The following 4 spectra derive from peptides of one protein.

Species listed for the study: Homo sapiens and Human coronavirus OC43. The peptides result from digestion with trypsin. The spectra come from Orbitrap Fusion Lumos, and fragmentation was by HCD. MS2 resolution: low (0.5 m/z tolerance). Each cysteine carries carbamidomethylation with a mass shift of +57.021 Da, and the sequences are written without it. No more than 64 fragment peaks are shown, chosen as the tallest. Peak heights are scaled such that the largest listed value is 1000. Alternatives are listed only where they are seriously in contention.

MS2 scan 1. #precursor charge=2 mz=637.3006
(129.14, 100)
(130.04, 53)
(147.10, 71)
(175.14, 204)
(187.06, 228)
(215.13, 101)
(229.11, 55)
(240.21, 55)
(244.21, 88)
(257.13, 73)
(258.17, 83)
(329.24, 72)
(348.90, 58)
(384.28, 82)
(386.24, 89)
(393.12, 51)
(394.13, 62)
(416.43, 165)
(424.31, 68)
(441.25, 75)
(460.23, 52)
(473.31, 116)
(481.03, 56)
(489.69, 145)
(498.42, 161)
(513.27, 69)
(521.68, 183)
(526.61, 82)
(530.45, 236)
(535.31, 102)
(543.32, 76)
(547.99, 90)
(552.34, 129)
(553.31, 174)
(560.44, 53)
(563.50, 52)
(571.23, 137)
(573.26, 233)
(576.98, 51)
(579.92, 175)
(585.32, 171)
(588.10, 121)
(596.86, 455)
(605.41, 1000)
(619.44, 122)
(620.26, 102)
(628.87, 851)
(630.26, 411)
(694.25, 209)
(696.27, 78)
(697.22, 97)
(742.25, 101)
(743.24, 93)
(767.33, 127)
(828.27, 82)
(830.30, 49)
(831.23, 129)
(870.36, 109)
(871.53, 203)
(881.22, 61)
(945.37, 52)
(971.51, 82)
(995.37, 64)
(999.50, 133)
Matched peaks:
530.45,y9 2+
187.06,a2
694.25,y6
175.14,y1
579.92,y10 2+ or b5
416.43,y7 2+
831.23,y7
473.31,y8 2+
215.13,b2
329.24,b3
460.23,y4
945.37,y8
Proposed peptide: DVNNHSM(+15.99)TAIR
P(correct): 0.98

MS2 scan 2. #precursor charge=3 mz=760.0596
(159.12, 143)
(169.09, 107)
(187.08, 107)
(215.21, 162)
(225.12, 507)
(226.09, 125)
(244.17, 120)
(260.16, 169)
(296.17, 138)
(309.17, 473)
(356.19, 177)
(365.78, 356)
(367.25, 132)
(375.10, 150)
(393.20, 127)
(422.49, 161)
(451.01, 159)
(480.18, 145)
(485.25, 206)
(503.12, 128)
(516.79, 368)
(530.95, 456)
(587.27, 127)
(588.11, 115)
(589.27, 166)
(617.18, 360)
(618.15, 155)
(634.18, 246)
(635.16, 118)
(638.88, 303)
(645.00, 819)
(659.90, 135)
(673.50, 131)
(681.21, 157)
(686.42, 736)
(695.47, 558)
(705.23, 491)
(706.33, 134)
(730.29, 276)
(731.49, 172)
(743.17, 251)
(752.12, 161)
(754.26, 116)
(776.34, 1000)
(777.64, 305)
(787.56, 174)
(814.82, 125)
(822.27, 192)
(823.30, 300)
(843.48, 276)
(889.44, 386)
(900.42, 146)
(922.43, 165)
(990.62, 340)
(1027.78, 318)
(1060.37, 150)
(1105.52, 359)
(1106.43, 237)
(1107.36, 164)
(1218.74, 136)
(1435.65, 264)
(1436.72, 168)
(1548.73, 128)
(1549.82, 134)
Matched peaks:
776.34,y7
645.00,b12 2+
686.42,b13-H2O 2+
695.47,b13 2+
225.12,b2
705.23,y6
309.17,b6 2+
530.95,b10 2+
889.44,y8
617.18,b6
1105.52,y10
365.78,b7 2+
990.62,y9
1027.78,y19 2+
843.48,b8
730.29,b7
1435.65,y13
634.18,y5
1106.43,y10 M+1
485.25,y4-H2O
787.56,b15 2+
260.16,y2
1436.72,y13 M+1
589.27,a6
752.12,b14 2+
422.49,b8 2+
451.01,b9 2+
618.15,b6 M+1
375.10,y3
1060.37,b10
900.42,b9
480.18,b5
296.17,b3
1218.74,y11
1549.82,y14 M+1
706.33,y6 M+1
367.25,b4
503.12,y4
1548.73,y14
587.27,b11 2+
635.16,y5 M+1
754.26,precursor-H2O 3+
Proposed peptide: SHAALHILGCLDTLAAMQDLK
P(correct): 0.99

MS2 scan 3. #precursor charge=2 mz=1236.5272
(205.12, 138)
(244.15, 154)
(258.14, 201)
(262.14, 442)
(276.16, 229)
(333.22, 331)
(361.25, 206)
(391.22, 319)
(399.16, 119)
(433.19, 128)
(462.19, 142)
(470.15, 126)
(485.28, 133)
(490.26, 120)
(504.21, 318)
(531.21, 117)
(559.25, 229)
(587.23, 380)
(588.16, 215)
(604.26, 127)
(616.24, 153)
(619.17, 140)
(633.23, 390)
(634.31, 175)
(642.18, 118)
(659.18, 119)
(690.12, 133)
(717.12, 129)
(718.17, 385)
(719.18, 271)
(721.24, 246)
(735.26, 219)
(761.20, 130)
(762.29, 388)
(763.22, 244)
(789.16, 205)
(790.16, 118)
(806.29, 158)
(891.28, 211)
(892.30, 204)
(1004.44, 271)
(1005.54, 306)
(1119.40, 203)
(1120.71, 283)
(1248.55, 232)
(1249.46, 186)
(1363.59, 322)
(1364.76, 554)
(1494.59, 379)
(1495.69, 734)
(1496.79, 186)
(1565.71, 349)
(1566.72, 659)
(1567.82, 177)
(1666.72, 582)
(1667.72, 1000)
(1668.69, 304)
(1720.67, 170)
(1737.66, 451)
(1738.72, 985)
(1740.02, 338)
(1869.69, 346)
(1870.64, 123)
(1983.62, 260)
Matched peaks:
1666.72,y14
1737.66,y15
262.14,b3
633.23,y5
762.29,y6
718.17,b7-NH3
587.23,b6-NH3
1494.59,y12
1565.71,y13
333.22,a4
1363.59,y11
391.22,y3
504.21,y4
1004.44,y8
763.22,y6 M+1
1248.55,y10
276.16,y2
735.26,b7
891.28,y7
361.25,b4
789.16,b8-NH3
1119.40,y9
258.14,y2-H2O
1249.46,y10 M+1
634.31,y5 M+1
1720.67,y15-NH3
806.29,b8
244.15,b3-H2O
616.24,y5-NH3
462.19,a5
205.12,b2
604.26,b6
490.26,b5
790.16,b8-NH3 M+1
Proposed peptide: GFGVENMATAMDEDLEEELDEK
P(correct): 0.99

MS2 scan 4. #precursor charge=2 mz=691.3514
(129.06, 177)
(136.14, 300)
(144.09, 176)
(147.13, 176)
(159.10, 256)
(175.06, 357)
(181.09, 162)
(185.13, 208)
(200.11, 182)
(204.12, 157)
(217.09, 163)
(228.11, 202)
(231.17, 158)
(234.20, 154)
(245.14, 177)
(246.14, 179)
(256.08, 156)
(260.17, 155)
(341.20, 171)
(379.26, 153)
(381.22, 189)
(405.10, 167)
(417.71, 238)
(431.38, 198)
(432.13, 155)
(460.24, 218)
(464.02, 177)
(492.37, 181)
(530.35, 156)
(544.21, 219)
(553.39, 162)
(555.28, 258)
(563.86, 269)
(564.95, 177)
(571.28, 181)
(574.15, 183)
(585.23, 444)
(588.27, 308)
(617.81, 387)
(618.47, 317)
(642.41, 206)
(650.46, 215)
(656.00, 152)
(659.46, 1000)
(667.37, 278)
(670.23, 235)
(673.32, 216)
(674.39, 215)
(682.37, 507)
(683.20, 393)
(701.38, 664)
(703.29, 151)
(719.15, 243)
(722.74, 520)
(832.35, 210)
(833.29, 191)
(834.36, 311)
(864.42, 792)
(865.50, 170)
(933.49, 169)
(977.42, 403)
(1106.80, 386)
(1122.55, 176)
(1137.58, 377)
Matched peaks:
864.42,y7
701.38,y6
682.37,precursor-H2O 2+
977.42,y8
617.81,y10 2+
1137.58,y9
175.06,y1
588.27,y5
136.14,Y immonium
460.24,y4
228.11,y2-H2O
571.28,y5-NH3
246.14,y2
245.14,b2
341.20,y3-H2O
865.50,y7 M+1
405.10,b3
217.09,a2
Proposed peptide: M(+15.99)PCLYLQTLAR
P(correct): 0.99

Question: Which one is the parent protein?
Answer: E3 ubiquitin-protein ligase MYCBP2 (MYCBP2, O75592, Homo sapiens).